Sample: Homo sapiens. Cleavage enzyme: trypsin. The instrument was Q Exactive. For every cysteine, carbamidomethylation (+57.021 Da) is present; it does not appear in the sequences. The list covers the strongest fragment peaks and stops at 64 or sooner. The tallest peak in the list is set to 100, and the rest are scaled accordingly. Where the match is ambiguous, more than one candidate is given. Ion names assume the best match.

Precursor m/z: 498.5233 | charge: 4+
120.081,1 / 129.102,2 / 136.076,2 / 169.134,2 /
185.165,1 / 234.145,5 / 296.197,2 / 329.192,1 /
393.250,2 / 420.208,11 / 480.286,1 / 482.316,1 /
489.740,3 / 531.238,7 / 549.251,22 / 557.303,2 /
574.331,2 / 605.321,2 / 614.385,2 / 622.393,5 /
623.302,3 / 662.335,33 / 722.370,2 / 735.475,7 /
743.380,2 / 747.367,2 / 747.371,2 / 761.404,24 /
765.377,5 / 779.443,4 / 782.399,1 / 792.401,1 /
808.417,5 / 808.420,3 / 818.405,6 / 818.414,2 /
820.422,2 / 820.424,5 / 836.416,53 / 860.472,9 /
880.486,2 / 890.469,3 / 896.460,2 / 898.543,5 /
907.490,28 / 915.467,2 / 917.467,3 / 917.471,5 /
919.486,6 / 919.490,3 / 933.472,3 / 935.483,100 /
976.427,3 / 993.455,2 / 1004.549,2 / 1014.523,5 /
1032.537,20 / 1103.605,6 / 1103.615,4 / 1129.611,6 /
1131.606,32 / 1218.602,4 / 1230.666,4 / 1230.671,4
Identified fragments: 234.145: y2, 420.208: y4, 549.251: y5, 662.335: y6, 761.404: y7, 860.472: y8, 765.377: b6, 836.416: b7, 935.483: b8, 1032.537: b9, 1131.606: b10, 1230.671: b11, 129.102: y1-H2O, 531.238: y5-H2O, 747.367: b6-H2O, 818.405: b7-H2O, 917.471: b8-H2O, 1014.523: b9-H2O, 557.303: b10-H2O²⁺, 808.420: a7, 907.490: a8, 1103.605: a10, 296.197: internal-VPV
Possible identities:
- HRW(ox)PATAVPVVVIEGESK: low
- H(ox)RWPATAVPVVVIEGESK: very low
- HRWP(ox)ATAVPVVVIEGESK: very low